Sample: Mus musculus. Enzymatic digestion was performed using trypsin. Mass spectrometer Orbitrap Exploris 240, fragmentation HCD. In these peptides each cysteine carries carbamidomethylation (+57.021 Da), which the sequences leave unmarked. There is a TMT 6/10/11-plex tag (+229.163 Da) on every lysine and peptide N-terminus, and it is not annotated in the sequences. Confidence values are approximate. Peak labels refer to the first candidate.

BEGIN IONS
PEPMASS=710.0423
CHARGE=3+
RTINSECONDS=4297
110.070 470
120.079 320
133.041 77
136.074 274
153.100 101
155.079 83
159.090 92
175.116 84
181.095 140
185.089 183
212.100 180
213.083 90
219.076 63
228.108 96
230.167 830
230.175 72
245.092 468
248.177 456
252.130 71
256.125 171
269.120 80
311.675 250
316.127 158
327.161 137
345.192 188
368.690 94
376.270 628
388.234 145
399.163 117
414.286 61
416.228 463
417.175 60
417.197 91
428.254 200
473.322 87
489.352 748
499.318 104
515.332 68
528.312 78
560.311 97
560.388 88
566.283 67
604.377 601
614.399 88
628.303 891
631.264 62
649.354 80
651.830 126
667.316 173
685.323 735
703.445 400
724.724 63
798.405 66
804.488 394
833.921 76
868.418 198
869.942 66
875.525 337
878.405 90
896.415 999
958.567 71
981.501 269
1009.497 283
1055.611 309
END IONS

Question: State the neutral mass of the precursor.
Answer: 2127.105 Da, i.e. (m/z − 1.00728) × 3.

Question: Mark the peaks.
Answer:
- 376.27: y_1 +K
- 489.35: y_2 +I
- 604.38: y_3 +D
- 703.45: y_4 +V
- 804.49: y_5 +T
- 875.53: y_6 +A
- 560.31: y_8(2+) +PM(ox)
- 345.19: b_1 +D
- 416.23: b_2 +A
- 628.30: b_4 +PN(deam)
- 685.32: b_5 +G
- 896.42: b_7 +PN
- 1009.50: b_8 +L
- 958.57: y_7-CH4SO
- 1055.61: y_8-CH4SO
- 528.31: y_8-CH4SO(2+)
- 667.32: b_5-H2O
- 878.41: b_7-H2O
- 388.23: a_2
- 868.42: a_7
- 981.50: a_8
- 155.08: int. GP
- 185.09: int. PN(deam)-CO
- 212.10: int. PN
- 213.08: int. PN(deam)
- 219.08: int. M(ox)A
- 245.09: int. PM(ox)
- 269.12: int. GPN
- 316.13: int. PM(ox)A
- 417.18: int. PM(ox)AT
- 631.26: int. PM(ox)ATVD
- 230.17: cleaved tag

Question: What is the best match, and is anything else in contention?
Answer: DAPN(deam)GPNLPM(ox)ATVDIK (confidence 98%)